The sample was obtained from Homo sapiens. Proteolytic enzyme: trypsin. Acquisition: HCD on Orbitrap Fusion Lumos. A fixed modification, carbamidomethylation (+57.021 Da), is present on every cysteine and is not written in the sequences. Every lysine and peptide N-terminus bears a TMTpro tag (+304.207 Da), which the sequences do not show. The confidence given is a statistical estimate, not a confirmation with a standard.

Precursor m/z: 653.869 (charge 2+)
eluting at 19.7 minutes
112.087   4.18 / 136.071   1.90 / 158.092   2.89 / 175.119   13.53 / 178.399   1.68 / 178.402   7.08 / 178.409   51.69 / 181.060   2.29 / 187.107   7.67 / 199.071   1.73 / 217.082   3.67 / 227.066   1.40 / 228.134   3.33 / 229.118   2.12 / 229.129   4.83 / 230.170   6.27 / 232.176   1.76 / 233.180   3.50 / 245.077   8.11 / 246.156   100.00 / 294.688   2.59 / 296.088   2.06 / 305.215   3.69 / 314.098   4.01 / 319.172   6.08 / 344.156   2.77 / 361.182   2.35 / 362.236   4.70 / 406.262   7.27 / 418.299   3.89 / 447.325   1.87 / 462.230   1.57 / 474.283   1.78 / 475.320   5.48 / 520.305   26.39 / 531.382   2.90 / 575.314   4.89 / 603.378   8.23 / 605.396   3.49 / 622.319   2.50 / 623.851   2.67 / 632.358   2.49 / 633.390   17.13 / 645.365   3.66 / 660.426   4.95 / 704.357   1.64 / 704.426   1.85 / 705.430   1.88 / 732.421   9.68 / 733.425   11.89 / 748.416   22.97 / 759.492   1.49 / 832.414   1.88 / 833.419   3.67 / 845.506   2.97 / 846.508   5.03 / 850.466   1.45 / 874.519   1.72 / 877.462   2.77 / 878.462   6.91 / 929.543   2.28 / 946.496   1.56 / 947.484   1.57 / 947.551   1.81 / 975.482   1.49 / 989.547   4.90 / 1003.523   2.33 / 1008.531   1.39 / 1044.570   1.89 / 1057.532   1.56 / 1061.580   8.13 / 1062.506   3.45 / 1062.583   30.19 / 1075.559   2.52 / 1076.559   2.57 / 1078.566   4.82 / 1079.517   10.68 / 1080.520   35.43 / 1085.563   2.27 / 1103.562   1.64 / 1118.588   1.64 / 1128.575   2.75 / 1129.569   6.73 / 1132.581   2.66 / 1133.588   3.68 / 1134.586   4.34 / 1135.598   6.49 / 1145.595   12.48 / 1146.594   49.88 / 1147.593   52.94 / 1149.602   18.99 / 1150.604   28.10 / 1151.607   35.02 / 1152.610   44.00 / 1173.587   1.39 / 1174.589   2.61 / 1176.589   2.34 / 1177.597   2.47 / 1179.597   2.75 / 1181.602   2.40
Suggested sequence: GLQELTDAR
Probability: 0.99
Cleavages seen: 8 of 8
From protein: IQ calmodulin-binding motif-containing protein 1 (IQCB1, Q15051)
Peak identities:
175.119: y1 +R
246.156: y2 +A
361.182: y3 +D
462.230: y4 +T
575.314: y5 +L
704.357: y6 +E
832.414: y7 +Q
362.236: b1 +G
475.320: b2 +L
603.378: b3 +Q
732.421: b4 +E
845.506: b5 +L
1061.580: b7 +TD
158.092: y1-NH3
229.129: y2-NH3
344.156: y3-NH3
447.325: a2
704.426: a4
112.087: imm(R-NH3)
305.215: intact tag